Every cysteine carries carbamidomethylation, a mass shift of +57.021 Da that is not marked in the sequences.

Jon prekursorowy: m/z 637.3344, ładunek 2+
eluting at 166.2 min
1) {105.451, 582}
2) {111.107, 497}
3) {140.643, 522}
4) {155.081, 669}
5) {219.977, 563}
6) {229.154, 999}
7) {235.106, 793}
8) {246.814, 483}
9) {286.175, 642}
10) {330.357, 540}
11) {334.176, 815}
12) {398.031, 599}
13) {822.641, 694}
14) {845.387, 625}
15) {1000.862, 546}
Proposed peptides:
- YAVVPDETIGPL: 60%
- YAVVPDETLGPL: 15%
These differ only by I and L, which have the same mass.
Fragment assignments, taking the likeliest candidate:
229.154 → y2
286.175 → y3
235.106 → b2
334.176 → b3

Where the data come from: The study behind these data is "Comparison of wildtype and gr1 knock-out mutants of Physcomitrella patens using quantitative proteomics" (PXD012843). Species: Physcomitrium patens. Sample conditions: material: protonema; treatment: high light; time: 1 h; mixed genotypes: wild type background (plastid roGFP2 sensor line) and gr1 knockout. The proteins underwent trypsin digestion. MS/MS on Q Exactive, fragmentation by HCD.